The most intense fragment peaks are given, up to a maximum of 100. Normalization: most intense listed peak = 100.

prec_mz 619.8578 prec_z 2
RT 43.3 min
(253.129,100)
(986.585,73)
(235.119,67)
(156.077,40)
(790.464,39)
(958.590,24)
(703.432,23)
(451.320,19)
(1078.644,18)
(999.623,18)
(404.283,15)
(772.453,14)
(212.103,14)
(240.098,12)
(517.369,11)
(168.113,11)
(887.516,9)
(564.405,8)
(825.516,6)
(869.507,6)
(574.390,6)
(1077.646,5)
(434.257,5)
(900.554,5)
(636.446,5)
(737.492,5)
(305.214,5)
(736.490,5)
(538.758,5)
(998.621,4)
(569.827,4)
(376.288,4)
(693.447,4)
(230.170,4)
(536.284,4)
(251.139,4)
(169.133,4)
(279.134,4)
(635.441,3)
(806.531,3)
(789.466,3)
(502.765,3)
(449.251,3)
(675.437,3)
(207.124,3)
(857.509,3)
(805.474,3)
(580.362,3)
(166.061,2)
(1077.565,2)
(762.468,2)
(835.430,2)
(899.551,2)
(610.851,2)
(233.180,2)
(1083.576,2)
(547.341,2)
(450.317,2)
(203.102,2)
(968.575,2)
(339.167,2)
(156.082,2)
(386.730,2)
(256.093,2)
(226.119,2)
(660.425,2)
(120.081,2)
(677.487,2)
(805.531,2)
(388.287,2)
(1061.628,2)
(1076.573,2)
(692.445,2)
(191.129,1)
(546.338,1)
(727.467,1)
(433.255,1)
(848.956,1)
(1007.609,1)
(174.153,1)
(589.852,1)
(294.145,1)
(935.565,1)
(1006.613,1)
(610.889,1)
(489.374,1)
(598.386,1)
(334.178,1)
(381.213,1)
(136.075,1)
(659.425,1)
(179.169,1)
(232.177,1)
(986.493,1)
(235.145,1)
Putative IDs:
#1 [TMTpro]-VLGESPVPH: 0.99
Theoretical neutral mass: 1237.6991 Da; Matched intensity: 64%; Backbone bonds with an ion: 8 of 8; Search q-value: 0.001; Stretches of unproven order: none
Peaks accounted for:
253.13,y2+
986.59,b7+
235.12,y2-H2O+
156.08,y1+
790.46,b5+
958.59,a7+
703.43,b4+
404.28,b1+
772.45,b5-H2O+
517.37,b2+
887.52,b6+
869.51,b6-H2O+
574.39,b3+
305.21,intact tag
376.29,a1+
536.28,y5+
449.25,y4+
675.44,a4+
762.47,a5+
835.43,y8+
610.85,precursor-H2O++
968.58,b7-H2O+
489.37,a2+
381.21,int. SPVP

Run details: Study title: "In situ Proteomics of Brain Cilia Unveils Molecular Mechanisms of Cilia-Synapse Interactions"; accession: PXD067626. Species of origin: Mus musculus. The sample was digested using trypsin. Which fragmentation method? HCD.